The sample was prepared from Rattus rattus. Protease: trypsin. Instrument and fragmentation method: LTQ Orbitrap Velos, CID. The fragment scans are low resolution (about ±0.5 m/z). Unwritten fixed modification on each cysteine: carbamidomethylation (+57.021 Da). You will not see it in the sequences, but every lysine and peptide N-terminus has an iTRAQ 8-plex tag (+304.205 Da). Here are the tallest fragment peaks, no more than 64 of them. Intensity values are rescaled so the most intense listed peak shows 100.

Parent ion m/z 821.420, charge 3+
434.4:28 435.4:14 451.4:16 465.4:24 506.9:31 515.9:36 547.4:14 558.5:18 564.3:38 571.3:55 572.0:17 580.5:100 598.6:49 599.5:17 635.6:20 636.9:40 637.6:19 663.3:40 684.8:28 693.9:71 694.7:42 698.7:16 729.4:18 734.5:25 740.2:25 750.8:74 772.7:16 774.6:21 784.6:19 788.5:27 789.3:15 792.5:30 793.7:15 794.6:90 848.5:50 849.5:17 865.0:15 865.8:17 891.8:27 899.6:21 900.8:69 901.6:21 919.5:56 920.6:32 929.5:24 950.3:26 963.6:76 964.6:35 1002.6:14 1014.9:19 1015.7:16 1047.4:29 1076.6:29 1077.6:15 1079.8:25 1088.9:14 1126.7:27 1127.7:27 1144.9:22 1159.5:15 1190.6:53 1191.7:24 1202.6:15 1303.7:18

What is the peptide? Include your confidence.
{"EISGTHTEINLDNAVEM[Oxidation]IR": "very high"}

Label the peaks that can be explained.
b1 at 434.4, b6(2+) at 465.4, b7(2+) at 515.9, b2 or y4-NH3 at 547.4, y4 at 564.3, b8(2+) at 580.5, b9(2+) at 636.9, y5 at 663.3, b10(2+) at 693.9, y6 at 734.5, b11(2+) at 750.8, b5-H2O at 774.6, b5 at 792.5, b5 isotope at 793.7, y7 at 848.5, y7 isotope at 849.5, b13(2+) at 865.0, b14-H2O(2+) at 891.8, b14(2+) at 900.8, b6 at 929.5, b15(2+) at 950.3, y8 at 963.6, y8 isotope at 964.6, a7 at 1002.6, b16(2+) or y18(2+) at 1014.9, y9 at 1076.6, y9 isotope at 1077.6, b18(2+) at 1144.9, y10 at 1190.6, y10 isotope at 1191.7, y11 at 1303.7